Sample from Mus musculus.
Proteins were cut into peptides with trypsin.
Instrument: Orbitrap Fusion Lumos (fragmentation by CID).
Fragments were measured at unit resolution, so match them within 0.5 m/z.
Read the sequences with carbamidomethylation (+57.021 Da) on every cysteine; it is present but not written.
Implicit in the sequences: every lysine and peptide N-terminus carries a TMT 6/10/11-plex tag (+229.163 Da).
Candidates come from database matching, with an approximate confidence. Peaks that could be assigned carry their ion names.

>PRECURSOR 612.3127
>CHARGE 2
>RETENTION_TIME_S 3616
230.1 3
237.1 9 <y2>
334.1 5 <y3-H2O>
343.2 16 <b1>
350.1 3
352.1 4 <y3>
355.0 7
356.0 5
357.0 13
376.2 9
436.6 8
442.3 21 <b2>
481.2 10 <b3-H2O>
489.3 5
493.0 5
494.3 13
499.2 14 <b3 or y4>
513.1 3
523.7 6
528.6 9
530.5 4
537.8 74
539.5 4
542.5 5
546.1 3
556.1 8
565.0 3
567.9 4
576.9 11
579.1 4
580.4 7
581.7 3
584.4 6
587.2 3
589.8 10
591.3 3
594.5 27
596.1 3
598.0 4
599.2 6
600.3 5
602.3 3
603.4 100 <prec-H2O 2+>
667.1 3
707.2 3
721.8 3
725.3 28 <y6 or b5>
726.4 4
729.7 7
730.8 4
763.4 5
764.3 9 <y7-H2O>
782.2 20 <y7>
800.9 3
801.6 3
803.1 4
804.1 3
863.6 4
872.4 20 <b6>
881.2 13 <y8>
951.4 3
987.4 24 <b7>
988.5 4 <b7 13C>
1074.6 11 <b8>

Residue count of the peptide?
Number of residues: 9.

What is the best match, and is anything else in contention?
#1 IVGPEFDSM: firm

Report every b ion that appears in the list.
b1, b2, b6, b7 and b8.

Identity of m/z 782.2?
m/z 782.2 = y7; the last 7 residues (GPEFDSM), charge 1+.